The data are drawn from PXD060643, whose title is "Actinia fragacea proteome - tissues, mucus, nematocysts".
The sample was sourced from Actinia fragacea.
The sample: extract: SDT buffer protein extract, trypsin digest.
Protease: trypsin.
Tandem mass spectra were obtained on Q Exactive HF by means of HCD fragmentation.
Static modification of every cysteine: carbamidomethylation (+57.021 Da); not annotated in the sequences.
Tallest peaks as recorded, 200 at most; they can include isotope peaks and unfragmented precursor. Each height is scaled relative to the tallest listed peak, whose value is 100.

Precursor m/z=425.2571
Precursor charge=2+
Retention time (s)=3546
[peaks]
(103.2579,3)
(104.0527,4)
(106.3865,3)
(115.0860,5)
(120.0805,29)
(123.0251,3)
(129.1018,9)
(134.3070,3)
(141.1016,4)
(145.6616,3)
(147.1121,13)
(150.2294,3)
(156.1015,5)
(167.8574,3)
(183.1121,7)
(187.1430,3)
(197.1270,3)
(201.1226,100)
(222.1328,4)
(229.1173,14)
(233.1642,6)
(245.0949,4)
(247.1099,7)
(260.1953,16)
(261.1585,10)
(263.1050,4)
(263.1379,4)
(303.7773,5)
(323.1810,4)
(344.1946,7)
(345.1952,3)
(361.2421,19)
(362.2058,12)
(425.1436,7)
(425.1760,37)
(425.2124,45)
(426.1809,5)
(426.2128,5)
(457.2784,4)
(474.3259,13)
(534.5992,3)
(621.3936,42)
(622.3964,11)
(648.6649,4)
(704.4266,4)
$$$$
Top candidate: DLFLTLK
Conf.: 98%
Runners-up: none found
Mods: none | Share of listed intensity explained: 60% | Bond coverage: 5 of 6 | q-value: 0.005 | Protein match: Nudix hydrolase 20, chloroplastic-like (LOC116304990, A0A6P8IXL4) | Measured neutral mass: 848.500 Da | Order not shown by the fragments: D1-L2
Assignments: 120.0805 imm F, 129.1018 y1-18, 147.1121 y1, 201.1226 a2, 229.1173 b2, 233.1642 int LF-28, 260.1953 y2, 261.1585 int LF, 344.1946 int FLT-18, 345.1952 int FLT-18 13C, 361.2421 y3, 362.2058 int FLT, 474.3259 y4, 621.3936 y5, 622.3964 y5 13C